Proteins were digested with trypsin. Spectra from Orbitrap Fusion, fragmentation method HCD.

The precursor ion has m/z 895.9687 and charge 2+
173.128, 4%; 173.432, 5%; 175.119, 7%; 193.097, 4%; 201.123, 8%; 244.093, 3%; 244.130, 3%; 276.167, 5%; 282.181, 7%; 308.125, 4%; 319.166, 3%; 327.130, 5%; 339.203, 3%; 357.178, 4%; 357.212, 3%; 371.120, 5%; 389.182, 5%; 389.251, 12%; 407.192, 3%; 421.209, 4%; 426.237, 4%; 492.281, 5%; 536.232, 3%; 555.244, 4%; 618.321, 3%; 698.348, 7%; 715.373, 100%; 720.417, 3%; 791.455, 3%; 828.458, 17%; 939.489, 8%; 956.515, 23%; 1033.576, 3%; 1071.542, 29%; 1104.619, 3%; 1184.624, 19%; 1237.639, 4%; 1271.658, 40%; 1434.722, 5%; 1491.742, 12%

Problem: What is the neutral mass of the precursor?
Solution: 1789.923 Da [(m/z − 1.00728) × 2].

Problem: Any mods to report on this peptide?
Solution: Negative.

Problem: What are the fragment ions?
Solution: 715.373 -> y6 | 1271.658 -> y11 | 1071.542 -> y9 | 956.515 -> y8 | 1184.624 -> y10 | 828.458 -> y7 | 1491.742 -> y13 | 389.251 -> y3 | 939.489 -> y8-NH3 | 201.123 -> b2 | 698.348 -> y6-NH3 | 282.181 -> b3-H2O | 175.119 -> y1 | 327.130 -> int PND | 1434.722 -> y12 | 276.167 -> y2 | 173.128 -> a2 | 308.125 -> int GYS | 421.209 -> int GYSL | 357.178 -> int LDQ | 244.130 -> int SVG | 407.192 -> int SVGY | 357.212 -> b4 | 618.321 -> y5 | 244.093 -> int DQ | 339.203 -> b4-H2O

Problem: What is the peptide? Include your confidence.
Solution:
1. LSVGYSLDQIPNDITR (confidence 0.99)

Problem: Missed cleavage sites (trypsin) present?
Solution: Missed cleavages: none.

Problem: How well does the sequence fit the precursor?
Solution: The calculated m/z is 895.9678, so the error is +1.0 ppm.

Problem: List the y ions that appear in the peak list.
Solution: y1, y2, y3, y5, y6, y7, y8, y9, y10, y11, y12 and y13.

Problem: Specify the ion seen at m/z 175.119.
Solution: The peak at m/z 175.119 is y1: the last residue (R), charge 1+.